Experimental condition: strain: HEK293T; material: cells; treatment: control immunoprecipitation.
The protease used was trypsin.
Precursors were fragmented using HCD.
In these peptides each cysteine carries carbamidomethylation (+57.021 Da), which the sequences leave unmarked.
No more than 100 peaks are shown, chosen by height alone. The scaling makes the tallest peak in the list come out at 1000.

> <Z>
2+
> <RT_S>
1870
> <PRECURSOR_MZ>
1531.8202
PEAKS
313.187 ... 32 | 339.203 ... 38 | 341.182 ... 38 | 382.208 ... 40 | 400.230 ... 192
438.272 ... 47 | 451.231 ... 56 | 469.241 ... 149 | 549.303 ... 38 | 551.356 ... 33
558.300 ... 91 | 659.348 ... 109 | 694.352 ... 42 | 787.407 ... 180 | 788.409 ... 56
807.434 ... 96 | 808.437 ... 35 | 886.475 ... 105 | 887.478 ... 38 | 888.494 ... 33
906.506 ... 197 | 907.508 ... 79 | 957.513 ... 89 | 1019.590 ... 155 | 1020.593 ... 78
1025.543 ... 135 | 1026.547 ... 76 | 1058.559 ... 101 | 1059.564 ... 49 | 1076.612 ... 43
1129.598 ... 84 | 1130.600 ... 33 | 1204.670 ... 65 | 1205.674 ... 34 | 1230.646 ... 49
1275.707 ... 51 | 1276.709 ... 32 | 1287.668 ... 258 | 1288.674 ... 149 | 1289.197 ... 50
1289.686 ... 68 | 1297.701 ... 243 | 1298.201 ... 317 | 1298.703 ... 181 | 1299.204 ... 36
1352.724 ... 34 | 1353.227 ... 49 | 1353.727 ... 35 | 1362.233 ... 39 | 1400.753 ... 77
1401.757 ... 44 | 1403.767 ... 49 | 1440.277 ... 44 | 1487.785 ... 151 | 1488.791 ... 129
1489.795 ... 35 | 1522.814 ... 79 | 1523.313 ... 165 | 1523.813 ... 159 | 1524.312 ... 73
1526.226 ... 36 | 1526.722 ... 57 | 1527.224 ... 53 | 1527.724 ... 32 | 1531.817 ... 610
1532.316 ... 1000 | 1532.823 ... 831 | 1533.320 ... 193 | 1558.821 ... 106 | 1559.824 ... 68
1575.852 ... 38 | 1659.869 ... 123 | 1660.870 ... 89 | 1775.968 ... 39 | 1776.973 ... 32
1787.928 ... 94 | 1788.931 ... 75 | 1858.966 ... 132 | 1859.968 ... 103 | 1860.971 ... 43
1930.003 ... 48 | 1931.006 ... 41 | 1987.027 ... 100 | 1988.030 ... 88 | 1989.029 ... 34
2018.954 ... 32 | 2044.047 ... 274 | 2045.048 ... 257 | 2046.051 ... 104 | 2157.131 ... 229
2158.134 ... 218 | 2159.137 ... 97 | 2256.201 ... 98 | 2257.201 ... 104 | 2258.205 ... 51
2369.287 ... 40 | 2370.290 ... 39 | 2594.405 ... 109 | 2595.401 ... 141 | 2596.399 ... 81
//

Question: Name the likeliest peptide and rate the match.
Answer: SPGVQPQLVLGGAAQTASLGTATAVQTGTPQR
Confidence in the match: near certain

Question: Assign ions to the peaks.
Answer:
  400.230 y3
  558.300 y5
  659.348 y6
  787.407 y7
  886.475 y8
  957.513 y9
  1058.559 y10
  1129.598 y11
  1230.646 y12
  1287.668 y13
  1400.753 y14
  1487.785 y15
  1558.821 y16
  1659.869 y17
  1787.928 y18
  1858.966 y19
  1930.003 y20
  1987.027 y21
  2044.047 y22
  2157.131 y23
  2256.201 y24
  2369.287 y25
  2594.405 y27
  1297.701 y27 2+
  341.182 b4
  469.241 b5
  694.352 b7
  807.434 b8
  906.506 b9
  1019.590 b10
  1076.612 b11
  1204.670 b13
  1275.707 b14
  1403.767 b15
  1575.852 b17
  1775.968 b19
  1289.197 y27-NH3 2+
  1352.724 y28-H2O 2+
  451.231 b5-H2O
  888.494 b9-H2O
  313.187 a4
  1522.814 precursor-H2O 2+
  1523.313 precursor-NH3 2+
  1531.817 precursor 2+
  339.203 int. PQL
  382.208 int. PGVQ
  438.272 int. PQLV
  551.356 int. PQLVL
  788.409 y7 13C
  808.437 b8 13C
  887.478 y8 13C
  907.508 b9 13C
  1020.593 b10 13C
  1059.564 y10 13C
  1130.600 y11 13C
  1205.674 b13 13C
  1276.709 b14 13C
  1288.674 y13 13C
  1289.686 y13 13C2
  1298.201 y27 2+ 13C
  1298.703 y27 2+ 13C2
  1299.204 y27 2+ 13C3
  1353.227 y28-H2O 2+ 13C
  1353.727 y28-H2O 2+ 13C2
  1401.757 y14 13C
  1488.791 y15 13C
  1489.795 y15 13C2
  1523.813 precursor-NH3 2+ 13C
  1524.312 precursor-NH3 2+ 13C2
  1532.316 precursor 2+ 13C
  1532.823 precursor 2+ 13C2
  1533.320 precursor 2+ 13C3
  1559.824 y16 13C
  1660.870 y17 13C
  1776.973 b19 13C
  1788.931 y18 13C
  1859.968 y19 13C
  1860.971 y19 13C2
  1931.006 y20 13C
  1988.030 y21 13C
  1989.029 y21 13C2
  2045.048 y22 13C
  2046.051 y22 13C2
  2158.134 y23 13C
  2159.137 y23 13C2
  2257.201 y24 13C
  2258.205 y24 13C2
  2370.290 y25 13C
  2595.401 y27 13C
  2596.399 y27 13C2

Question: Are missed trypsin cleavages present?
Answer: No.

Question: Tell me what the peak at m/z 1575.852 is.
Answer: The identity of the m/z 1575.852 peak is b17: the first 17 residues (SPGVQPQLVLGGAAQTA), charge 1+.

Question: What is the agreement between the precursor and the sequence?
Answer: Compared with the calculated m/z (1531.8151), the error amounts to +3.3 ppm.